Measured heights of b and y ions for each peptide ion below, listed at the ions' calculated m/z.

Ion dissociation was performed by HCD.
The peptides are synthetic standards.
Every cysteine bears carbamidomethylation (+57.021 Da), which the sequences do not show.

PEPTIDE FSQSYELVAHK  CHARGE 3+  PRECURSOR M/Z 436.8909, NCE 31
    (147.113 | 33) y1
    (227.642 | 5) y4++
    (235.108 | 24) b2
    (284.172 | 72) y2
    (355.209 | 100) y3
    (363.166 | 5) b3
    (430.237 | 9) y7++
    (450.198 | 23) b4
    (454.277 | 95) y4
    (473.753 | 18) y8++
    (537.783 | 8) y9++
    (567.361 | 82) y5
    (581.299 | 18) y10++
    (613.262 | 10) b5
    (696.404 | 48) y6
    (742.304 | 8) b6
    (859.467 | 27) y7
    (946.499 | 64) y8

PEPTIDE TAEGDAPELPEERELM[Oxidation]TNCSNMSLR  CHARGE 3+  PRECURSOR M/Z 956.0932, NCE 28
    (173.092 | 33) b2
    (175.119 | 7) y1
    (302.135 | 11) b3
    (474.183 | 14) b5
    (545.220 | 12) b6
    (878.892 | 8) y14++
    (991.940 | 51) y16++
    (1048.482 | 13) y17++
    (1113.003 | 10) y18++
    (1161.530 | 100) y19++
    (1197.048 | 30) y20++
    (1254.562 | 8) y21++
    (1283.073 | 15) y22++
    (1347.594 | 16) y23++

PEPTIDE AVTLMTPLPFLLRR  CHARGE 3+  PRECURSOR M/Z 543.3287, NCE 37
    (171.113 | 61) b2
    (175.119 | 38) y1
    (272.160 | 24) b3
    (331.220 | 3) y2
    (385.245 | 2) b4
    (401.258 | 51) y6++
    (444.304 | 4) y3
    (457.800 | 7) y7++
    (506.327 | 93) y8++
    (556.851 | 59) y9++
    (622.371 | 100) y10++
    (678.913 | 41) y11++
    (704.457 | 4) y5
    (729.437 | 83) y12++
    (801.509 | 38) y6
    (914.593 | 5) y7
    (1011.646 | 27) y8
    (1112.694 | 4) y9
    (1243.734 | 3) y10

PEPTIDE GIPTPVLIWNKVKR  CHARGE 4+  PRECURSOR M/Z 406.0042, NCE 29
    (171.113 | 47) b2
    (175.119 | 14) y1
    (303.214 | 5) y2
    (315.199 | 4) y7+++
    (322.714 | 1) y5++
    (402.282 | 7) y3
    (415.753 | 33) y6++
    (418.268 | 26) y10+++
    (451.950 | 2) y11+++
    (466.266 | 2) b5
    (472.295 | 25) y7++
    (484.301 | 13) y12+++
    (528.837 | 33) y8++
    (530.377 | 4) y4
    (565.334 | 14) b6
    (578.372 | 10) y9++
    (626.898 | 100) y10++
    (644.420 | 10) y5
    (677.422 | 13) y11++
    (678.419 | 3) b7
    (830.500 | 17) y6
    (943.584 | 7) y7
    (1056.668 | 8) y8

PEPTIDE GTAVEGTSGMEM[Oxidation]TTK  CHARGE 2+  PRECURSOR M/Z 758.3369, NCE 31
    (147.113 | 9) y1
    (159.076 | 8) b2
    (230.114 | 35) b3
    (248.160 | 6) y2
    (329.182 | 23) b4
    (349.208 | 12) y3
    (458.225 | 8) b5
    (496.244 | 20) y4
    (625.286 | 18) y5
    (756.327 | 6) y6
    (813.348 | 35) y7
    (900.380 | 52) y8
    (1001.428 | 25) y9
    (1058.449 | 100) y10
    (1187.492 | 83) y11
    (1286.560 | 10) y12
    (1357.597 | 4) y13

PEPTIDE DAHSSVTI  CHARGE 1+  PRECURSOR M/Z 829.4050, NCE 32
    (233.150 | 4) y2
    (324.130 | 100) b3
    (411.162 | 50) b4
    (498.194 | 38) b5
    (597.263 | 20) b6
    (643.341 | 13) y6
    (698.310 | 14) b7
    (714.378 | 2) y7

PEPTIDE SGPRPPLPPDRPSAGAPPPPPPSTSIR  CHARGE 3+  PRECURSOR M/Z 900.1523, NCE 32
    (175.119 | 1) y1
    (242.114 | 1) b3
    (398.215 | 2) b4
    (476.267 | 1) y9++
    (524.793 | 1) y10++
    (573.319 | 1) y11++
    (585.823 | 1) b11++
    (705.404 | 1) b7
    (757.420 | 1) y7
    (777.413 | 2) b16++
    (825.939 | 1) b17++
    (842.960 | 2) y17++
    (854.473 | 1) y8
    (874.466 | 1) b18++
    (900.474 | 100) y18++
    (951.526 | 1) y9
    (997.526 | 1) y20++
    (1014.537 | 1) b10
    (1048.579 | 1) y10
    (1145.631 | 1) y11
    (1151.121 | 3) y23++
    (1262.669 | 1) b26++

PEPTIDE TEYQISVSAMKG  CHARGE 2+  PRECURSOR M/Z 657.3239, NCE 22
    (204.134 | 27) y2
    (231.098 | 65) b2
    (394.161 | 29) b3
    (493.244 | 20) y5
    (522.219 | 29) b4
    (542.279 | 67) y10++
    (635.304 | 28) b5
    (679.344 | 74) y7
    (792.428 | 51) y8
    (920.487 | 49) y9
    (1083.550 | 100) y10

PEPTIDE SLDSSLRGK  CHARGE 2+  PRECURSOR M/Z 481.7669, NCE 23
    (147.113 | 25) y1
    (201.123 | 39) b2
    (316.150 | 18) b3
    (381.709 | 36) y7++
    (438.251 | 14) y8++
    (560.352 | 12) y5
    (647.383 | 39) y6
    (762.410 | 100) y7
    (816.421 | 9) b8

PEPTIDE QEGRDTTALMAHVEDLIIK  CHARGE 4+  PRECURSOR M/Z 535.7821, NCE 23
    (147.113 | 10) y1
    (258.108 | 7) b2
    (260.197 | 7) y2
    (344.156 | 3) b6++
    (373.281 | 1) y3
    (390.218 | 1) y10+++
    (394.680 | 3) b7++
    (415.255 | 4) y7++
    (427.913 | 15) y11+++
    (430.199 | 3) b8++
    (437.875 | 7) b12+++
    (451.592 | 9) y12+++
    (470.898 | 1) b13+++
    (471.231 | 3) b4
    (483.785 | 10) y8++
    (485.274 | 11) y13+++
    (486.365 | 6) y4
    (486.741 | 1) b9++
    (519.303 | 19) y9++
    (552.255 | 4) b15+++
    (552.261 | 4) b10++
    (584.823 | 61) y10++
    (601.392 | 4) y5
    (628.340 | 46) y17+++
    (641.365 | 92) y11++
    (656.309 | 1) b12++
    (665.339 | 1) b18+++
    (676.884 | 100) y12++
    (727.408 | 32) y13++
    (730.435 | 11) y6
    (777.932 | 4) y14++
    (829.503 | 11) y7
    (884.420 | 6) b16++
    (940.962 | 3) b17++
    (966.562 | 3) y8
    (1037.599 | 1) y9

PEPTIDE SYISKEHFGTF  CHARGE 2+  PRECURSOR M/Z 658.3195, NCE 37
    (166.086 | 46) y1
    (251.103 | 100) b2
    (267.134 | 17) y2
    (324.155 | 6) y3
    (364.187 | 10) b3
    (423.211 | 8) b7++
    (433.214 | 4) y7++
    (451.219 | 4) b4
    (476.730 | 4) y8++
    (525.256 | 4) b9++
    (533.272 | 2) y9++
    (608.283 | 41) y5
    (708.356 | 12) b6
    (737.325 | 9) y6
    (845.415 | 10) b7
    (865.420 | 15) y7
    (952.452 | 56) y8
    (1065.536 | 18) y9

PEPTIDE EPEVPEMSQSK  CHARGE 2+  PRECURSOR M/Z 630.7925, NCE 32
    (147.113 | 7) y1
    (227.103 | 7) b2
    (234.145 | 2) y2
    (356.145 | 2) b3
    (362.203 | 2) y3
    (403.689 | 16) y7++
    (449.235 | 7) y4
    (453.223 | 1) y8++
    (455.214 | 1) b4
    (566.271 | 1) y10++
    (580.276 | 10) y5
    (709.319 | 5) y6
    (806.371 | 100) y7
    (905.440 | 5) y8
    (1034.482 | 4) y9